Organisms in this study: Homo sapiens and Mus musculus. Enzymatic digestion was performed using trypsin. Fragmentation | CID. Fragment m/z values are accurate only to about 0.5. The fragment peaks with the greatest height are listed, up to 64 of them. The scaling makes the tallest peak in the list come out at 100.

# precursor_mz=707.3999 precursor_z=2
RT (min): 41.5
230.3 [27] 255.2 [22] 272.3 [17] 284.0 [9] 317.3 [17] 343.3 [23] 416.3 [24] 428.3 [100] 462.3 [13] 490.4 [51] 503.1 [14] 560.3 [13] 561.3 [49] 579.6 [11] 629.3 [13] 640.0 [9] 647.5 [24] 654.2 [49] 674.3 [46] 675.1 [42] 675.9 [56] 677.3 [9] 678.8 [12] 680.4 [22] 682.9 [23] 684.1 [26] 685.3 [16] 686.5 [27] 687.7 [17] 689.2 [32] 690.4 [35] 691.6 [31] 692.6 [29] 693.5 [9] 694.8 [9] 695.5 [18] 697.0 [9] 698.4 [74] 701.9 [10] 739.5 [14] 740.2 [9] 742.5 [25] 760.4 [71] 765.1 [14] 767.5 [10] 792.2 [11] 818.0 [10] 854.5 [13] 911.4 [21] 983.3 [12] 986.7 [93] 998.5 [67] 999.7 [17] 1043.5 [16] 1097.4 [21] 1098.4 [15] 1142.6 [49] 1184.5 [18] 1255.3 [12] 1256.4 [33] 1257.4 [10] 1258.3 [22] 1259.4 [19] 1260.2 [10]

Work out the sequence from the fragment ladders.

Precursor neutral mass is 1412.785 Da (m/z 707.3999, charge state 2+).

y series from the C-terminal end, starting value H2O + H+ (19.018):
y2 272.3: +253.3 = a gap, perhaps P + R
y? 428.3: +156.0 = a gap, perhaps R, or G + V
y? 767.5: +339.2 = residues left unassigned
y? 854.5: +87.0 = S
y? 911.4: +56.9 = G
y? 998.5: +87.1 = S
From the last y ion to the intact peptide (MH+): 415.3 = a gap, perhaps W, or A + D, or E + G, or S + V, after taking off the terminal +229.16

b ions read from the N-terminal end; the starting point is a proton (1.007):
b1 317.3: +316.3 = S with the terminal +229.16
b2 416.3: +99.0 = V
b4 560.3: +144.0 = a gap, perhaps G + S
b5 647.5: +87.2 = S
b6 760.4: +112.9 = L/I
b8 986.7: +226.3 = a gap, perhaps E + P, or L/I + L/I
b9 1043.5: +56.8 = G
b10 1142.6: +99.1 = V
Last b -> MH+ - H2O (whole peptide): 253.2 = a gap, perhaps P + R

Sequence with mass gaps: [TMT6plex]-SVSGSL<226.3>GV<253.3>. Read L as L or I.

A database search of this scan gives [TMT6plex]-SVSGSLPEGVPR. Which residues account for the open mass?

Gap 226.3 -> PE (226.095)
Gap 253.3 -> PR (253.154)
The peptide's calculated mass is 1412.783 Da.

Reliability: 99%
Assignments: y2 +PR 272.3, y4 +GV 428.3, y7 +LPE 767.5, y8 +S 854.5, y9 +G 911.4, y10 +S 998.5, b1 +[TMT6plex]-S 317.3, b2 +V 416.3, b4 +SG 560.3, b5 +S 647.5, b6 +L 760.4, b8 +PE 986.7, b9 +G 1043.5, b10 +V 1142.6, y2-NH3 255.2, b5-H2O 629.3, b6-H2O 742.5, precursor-H2O 2+ 698.4